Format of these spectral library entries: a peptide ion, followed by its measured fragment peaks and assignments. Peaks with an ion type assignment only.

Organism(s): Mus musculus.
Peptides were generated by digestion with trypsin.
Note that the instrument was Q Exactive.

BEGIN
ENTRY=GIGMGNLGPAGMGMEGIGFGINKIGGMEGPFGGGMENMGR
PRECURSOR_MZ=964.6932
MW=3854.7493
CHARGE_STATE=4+
   peak_mz         RA        ion
--------------------------------
  1583.643        999        y16
   908.371        592         y9
  1209.513        444        y12
  1696.713        428        y17
  1157.030        388      y23++
  1152.493        376        y11
   851.348        270         y8
  1430.614        264        b16
  1526.620        260        y15
  1338.559        165        y13
  1054.982        133      y21++
   794.329         99         y7
   737.311         65         y6
   606.267         61         y5
  1413.593         61    b16-NH3
  1469.585         54        y14
  1213.578         51      y24++
   969.939         48      y19++
   626.299         47     b7-NH3
  1039.480         46    b12-NH3
  1113.519         42        b13
  1233.554         37  y25-NH3++
   576.752         35      y11++
   477.224         34         y4
   925.463         29        b11
   683.314         25     b8-NH3
   643.326         20         b7
   615.333         15         a7
   513.215         13     b6-NH3
END
Match confidence: firm

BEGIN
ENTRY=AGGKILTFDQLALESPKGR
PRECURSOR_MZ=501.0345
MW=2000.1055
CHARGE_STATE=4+
   peak_mz         RA        ion
--------------------------------
   857.485        999         y8
   673.362        840         y6
   786.449        773         y7
   544.321        637         y5
   970.570        330         y9
   457.288        292         y4
   429.247        231       y8++
   641.400        219         b7
   655.352        178     y6-H2O
   540.348        165         b6
   623.388        141     b7-H2O
   393.727        124       y7++
   427.267        106         b5
   903.496        101         b9
   840.461         72     y8-NH3
   409.257         64     b5-H2O
   244.093         63    int(DQ)
   540.808         57  y10-H2O++
   485.789         55       y9++
   314.183         46         b4
  1031.546         45        b10
   788.467         42         b8
   357.177         42   int(DQL)
   272.664         40       y5++
   356.230         39  int(GGKI)
   185.129         38    int(LA)
   157.134         37 int(LA-CO)
   527.299         35     y5-NH3
   328.180         31   y6-H2O++
   337.186         31       y6++
   243.137         28    int(LE)
   512.357         25         a6
   232.140         24         y2
   215.139         24    int(LT)
   263.103         23    int(FD)
   391.162         23   int(FDQ)
   175.119         23         y1
   360.235         23         y3
END
Match confidence: firm